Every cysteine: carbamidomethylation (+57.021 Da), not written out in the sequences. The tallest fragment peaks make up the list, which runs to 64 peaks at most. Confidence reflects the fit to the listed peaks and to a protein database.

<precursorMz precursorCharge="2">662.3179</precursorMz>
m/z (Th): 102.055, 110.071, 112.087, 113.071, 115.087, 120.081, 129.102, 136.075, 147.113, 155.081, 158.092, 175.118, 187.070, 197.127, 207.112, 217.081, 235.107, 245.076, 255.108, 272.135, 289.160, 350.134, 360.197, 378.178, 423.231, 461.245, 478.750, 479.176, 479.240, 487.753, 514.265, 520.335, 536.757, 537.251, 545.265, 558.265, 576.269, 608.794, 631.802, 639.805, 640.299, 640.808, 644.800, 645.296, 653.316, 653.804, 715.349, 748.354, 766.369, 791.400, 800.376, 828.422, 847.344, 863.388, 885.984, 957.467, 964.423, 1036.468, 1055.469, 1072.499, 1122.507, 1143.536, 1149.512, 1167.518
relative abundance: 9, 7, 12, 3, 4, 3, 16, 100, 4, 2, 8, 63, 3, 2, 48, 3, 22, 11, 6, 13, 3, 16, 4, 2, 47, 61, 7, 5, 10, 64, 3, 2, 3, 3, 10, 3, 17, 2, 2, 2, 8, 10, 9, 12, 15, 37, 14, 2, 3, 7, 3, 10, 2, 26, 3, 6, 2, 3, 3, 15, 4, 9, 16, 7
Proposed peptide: YADELRDTANR, probability 99%
Mods: none
Chemical formula: C54H86N18O21
Calculated monoisotopic mass: 1322.6215 Da
Error: -0.2 ppm
Matched intensity: 84%
Cleavages seen: 8 of 10
Protein match: fructose-bisphosphate aldolase (PTTT1_LOCUS32960, A0A8J9X6Q1)
Protein positions: 49-59
Observed mass: 1322.621 Da
Order not fixed by the main ion series: Y1-A2, L5-R6
Fragment assignments: Y immonium = 136.075; y8^2+ = 487.753; y1 = 175.118; y4 = 461.245; a2 = 207.112; y7^2+ = 423.231; p-NH3^2+ = 653.804; b7 = 863.388; b2 = 235.107; y5 = 576.269; b3 = 350.134; b10 = 1149.512; y9-NH3 = 1072.499; p-H2O^2+ = 653.316; y6-NH3 = 715.349; y2-NH3 = 272.135; R-NH3 immonium = 112.087; internal-DE = 245.076; y7-NH3 = 828.422; y8-NH3^2+ = 479.240; y9^2+ = 545.265; E immonium = 102.055; y10-NH3 = 1143.536; y1-NH3 = 158.092; y8-H2O^2+ = 478.750; y8-NH3 = 957.467; b4 = 479.176; y3 = 360.197; y5-H2O = 558.265; y2 = 289.160; internal-DT = 217.081; y9-NH3^2+ = 536.757; internal-AD = 187.070; b8 = 964.423; b6 = 748.354

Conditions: The biological material was derived from Phaeodactylum tricornutum. Conditions of this sample: material: cells. Digestion enzyme: trypsin. Recorded on Q Exactive Plus.